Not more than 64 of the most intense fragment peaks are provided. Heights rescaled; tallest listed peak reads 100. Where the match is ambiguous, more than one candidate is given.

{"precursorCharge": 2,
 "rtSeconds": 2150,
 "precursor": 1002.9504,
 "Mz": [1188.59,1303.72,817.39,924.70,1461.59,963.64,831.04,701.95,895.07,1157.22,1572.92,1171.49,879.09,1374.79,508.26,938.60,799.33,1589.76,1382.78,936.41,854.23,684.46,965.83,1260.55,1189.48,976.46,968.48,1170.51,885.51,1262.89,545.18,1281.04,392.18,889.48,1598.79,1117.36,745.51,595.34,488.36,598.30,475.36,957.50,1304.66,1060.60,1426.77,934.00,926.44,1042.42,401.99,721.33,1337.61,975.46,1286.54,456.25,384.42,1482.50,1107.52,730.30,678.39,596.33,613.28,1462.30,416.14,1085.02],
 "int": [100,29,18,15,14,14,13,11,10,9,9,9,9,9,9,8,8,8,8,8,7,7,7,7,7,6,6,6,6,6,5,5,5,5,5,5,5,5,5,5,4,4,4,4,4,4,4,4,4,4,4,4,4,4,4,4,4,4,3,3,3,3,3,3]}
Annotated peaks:
1188.59  y9
1303.72  y10
817.39  b9
1461.59  y12
963.64  y7
831.04  y14++
1171.49  y9-NH3
1374.79  y11
799.33  b9-H2O
1589.76  y13
684.46  b8-H2O
1260.55  b12
1189.48  y9 13C
1170.51  y9-H2O
745.51  y6
488.36  y4
598.30  y5-H2O
1304.66  y10 13C
1042.42  b11
1286.54  y10-NH3
613.28  b7-H2O
416.14  b5
Sequence: GGETAQSADPQW(diox)EQLNNK
Confidence: very likely, 90%
Molecular formula: C82H125N25O34; Calculated monoisotopic mass: 2003.8821 Da; Precursor mass error: +2.1 ppm; Explained intensity: 54%; Bond coverage: 9 of 17; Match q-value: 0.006; Protein: Heparin cofactor 2 (SERPIND1, P05546); Residues: 31-48; Precursor neutral mass: 2003.886 Da; Order not fixed by the main ion series: G1-T4, P10-Q11, E13-Q14, L15-K18

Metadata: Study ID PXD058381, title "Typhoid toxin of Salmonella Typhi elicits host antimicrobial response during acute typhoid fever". Species: Homo sapiens. The sample: material: blood plasma, immunodepleted of 14 abundant proteins. The sample was digested using trypsin. Fragmentation by CID; spectra measured on LTQ Orbitrap Elite. Fragment masses are of low resolution, good to about 0.5 m/z.